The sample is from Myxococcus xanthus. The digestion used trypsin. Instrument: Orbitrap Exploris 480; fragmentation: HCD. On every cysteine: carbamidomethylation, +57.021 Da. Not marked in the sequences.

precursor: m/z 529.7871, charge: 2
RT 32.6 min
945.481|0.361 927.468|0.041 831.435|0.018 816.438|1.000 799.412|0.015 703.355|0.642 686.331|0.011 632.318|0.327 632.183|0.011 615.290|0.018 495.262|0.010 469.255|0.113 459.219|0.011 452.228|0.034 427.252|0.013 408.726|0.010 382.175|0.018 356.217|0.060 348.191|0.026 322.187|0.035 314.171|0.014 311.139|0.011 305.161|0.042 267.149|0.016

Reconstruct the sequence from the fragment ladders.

Converting the precursor at m/z 529.7871 (2+) to neutral mass gives 1057.560 Da.

y ladder (C-terminus first), start = water + proton (19.018):
y2 322.187: +303.169 = a mass that would fit F + R
y3 469.255: +147.068 = F
y4 632.318: +163.063 = Y
y5 703.355: +71.037 = A
y6 816.438: +113.083 = L/I
y7 945.481: +129.043 = E
Gap between the last y ion and the whole peptide (MH+): 113.09 = L/I

b fragments, read from the N-terminus, starting with one proton (1.007):
b? 356.217: +355.210 = residues not identified by this step
b? 427.252: +71.035 = A

Together the steps give LELAYF<303.169>, with each open stretch written as its mass. I and L are not distinguished.

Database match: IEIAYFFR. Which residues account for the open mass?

303.169 Da is FR, whose residues add up to 303.170.
Its calculated mass is 1057.560 Da, and the precursor gives 1057.560.

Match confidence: 0.99
Fragment assignments:
305.16: y2-NH3
311.14: internal YF
314.17: internal EIA
322.19: y2
348.19: internal IAY
356.22: b3
382.18: internal AYF
408.73: y6²⁺
427.25: b4
452.23: y3-NH3
469.26: y3
495.26: internal IAYF
615.29: y4-NH3
632.32: y4
686.33: y5-NH3
703.36: y5
799.41: y6-NH3
816.44: y6
927.47: y7-H2O
945.48: y7